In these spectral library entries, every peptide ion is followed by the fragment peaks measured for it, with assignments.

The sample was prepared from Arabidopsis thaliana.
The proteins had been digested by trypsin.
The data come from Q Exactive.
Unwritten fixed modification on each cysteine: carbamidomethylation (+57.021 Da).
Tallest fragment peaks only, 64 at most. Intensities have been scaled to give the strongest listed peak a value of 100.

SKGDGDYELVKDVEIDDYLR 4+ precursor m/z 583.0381
[681.3242, 100](y5) [769.4155, 51] [566.3008, 49](y4) [1064.4958, 41](b10)
[451.2683, 36](y3) [654.3128, 30](b12^2) [794.4069, 29](y6) [852.3385, 23](b8)
[1137.5553, 22](y9) [560.2404, 19](b6) [965.4251, 19](b9) [703.8439, 16](b13^2)
[723.2859, 12] [923.4499, 9](y7) [633.3255, 9](y10^2) [689.8497, 8]
[472.2462, 8](internal KDVE) [1092.4897, 8] [1191.5717, 8] [1119.5359, 8](y9-H2O)
[759.3799, 7] [1046.4758, 7](b10-H2O) [825.9567, 7] [769.9308, 6]
[1022.5213, 6](y8) [754.3735, 6] [483.2645, 5] [663.3057, 5](y5-H2O)
[1081.5184, 5] [624.3318, 5] [585.3226, 4] [947.4136, 4](b9-H2O)
[571.3081, 4] [834.3280, 4](b8-H2O) [905.4410, 3](y7-H2O) [799.4224, 3]
[937.4366, 3](a9) [739.9072, 3] [750.2969, 3] [713.3560, 2]
Match confidence: almost certain

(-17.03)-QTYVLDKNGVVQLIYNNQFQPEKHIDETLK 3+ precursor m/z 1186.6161
[1180.9520, 100](prec-NH3^3) [1209.6489, 80](y10) [1364.2106, 79](y23^2) [1485.7758, 73](y25^2)
[2004.0092, 64](y16) [1542.3289, 54](y26^2) [1307.1912, 40](y22^2) [1002.4994, 36](b9)
[1229.1481, 31](y20^2) [1484.7690, 29](y12) [1534.2834, 29] [475.2224, 28](b4)
[1840.9138, 24](y15) [605.3253, 22](y5) [1554.8403, 21](b14) [1101.5559, 21](b10)
[855.4575, 20](y7) [1428.7538, 20] [447.2259, 18](a4) [1328.6923, 17](b12)
[1059.0321, 17](y17^2) [1175.2692, 16] [1115.5768, 15](y18^2) [1477.2819, 15](b25^2)
[1441.7697, 14](b13) [1320.6869, 13](y11-NH3) [1337.6974, 12](y11) [1200.6261, 11](b11)
[1171.5955, 9] [991.1772, 8] [588.3064, 7](b5) [720.3799, 7]
[490.2908, 7](y4) [952.8454, 7] [983.5471, 6](y8) [664.8514, 6](b12^2)
[1094.5325, 5] [967.5601, 4] [945.4609, 4](b8) [1029.5374, 4]
[927.4594, 4](b8-H2O) [864.4470, 4] [950.4728, 4] [726.4197, 4]
[994.5020, 4] [741.3893, 3] [670.3517, 3] [837.4501, 3](y7-H2O)
Match confidence: almost certain